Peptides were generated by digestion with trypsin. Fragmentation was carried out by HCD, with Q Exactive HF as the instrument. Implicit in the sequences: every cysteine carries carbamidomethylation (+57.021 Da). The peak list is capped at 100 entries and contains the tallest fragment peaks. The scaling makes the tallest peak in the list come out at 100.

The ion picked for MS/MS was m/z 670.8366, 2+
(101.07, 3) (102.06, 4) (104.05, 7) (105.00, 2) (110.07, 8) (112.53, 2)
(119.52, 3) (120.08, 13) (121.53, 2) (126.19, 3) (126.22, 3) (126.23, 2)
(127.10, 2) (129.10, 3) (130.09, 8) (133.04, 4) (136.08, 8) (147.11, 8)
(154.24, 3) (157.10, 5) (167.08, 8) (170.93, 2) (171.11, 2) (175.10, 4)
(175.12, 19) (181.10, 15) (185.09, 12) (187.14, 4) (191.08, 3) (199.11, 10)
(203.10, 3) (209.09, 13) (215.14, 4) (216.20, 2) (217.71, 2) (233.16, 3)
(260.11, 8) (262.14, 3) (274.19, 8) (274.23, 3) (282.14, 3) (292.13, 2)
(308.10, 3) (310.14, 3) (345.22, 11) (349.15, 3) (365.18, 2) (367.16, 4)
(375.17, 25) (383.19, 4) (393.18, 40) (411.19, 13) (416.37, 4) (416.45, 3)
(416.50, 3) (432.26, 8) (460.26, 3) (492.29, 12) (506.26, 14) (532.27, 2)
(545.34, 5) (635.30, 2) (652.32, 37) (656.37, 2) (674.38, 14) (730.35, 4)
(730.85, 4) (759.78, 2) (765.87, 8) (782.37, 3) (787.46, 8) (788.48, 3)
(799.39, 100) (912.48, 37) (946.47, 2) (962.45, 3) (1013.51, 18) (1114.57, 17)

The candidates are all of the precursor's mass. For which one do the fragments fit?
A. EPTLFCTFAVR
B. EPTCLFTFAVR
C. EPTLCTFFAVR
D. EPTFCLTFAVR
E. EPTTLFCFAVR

E, i.e. EPTTLFCFAVR. The b and y ions that match come to 6 for A, 6 for B, 6 for C, 6 for D and 9 for E.

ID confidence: 0.99
Fragment annotation: 102.06 -> a1 | 120.08 -> imm F | 133.04 -> imm C(cam) | 171.11 -> internal AV | 175.12 -> y1 | 185.09 -> internal TT-H2O | 187.14 -> internal TL-CO | 199.11 -> a2 | 203.10 -> internal TT | 209.09 -> b2-H2O | 215.14 -> internal TL | 274.19 -> y2 | 310.14 -> b3-H2O | 345.22 -> y3 | 411.19 -> b4-H2O | 492.29 -> y4 | 635.30 -> y5-NH3 | 652.32 -> y5 | 782.37 -> y6-NH3 | 799.39 -> y6 | 912.48 -> y7 | 1013.51 -> y8 | 1114.57 -> y9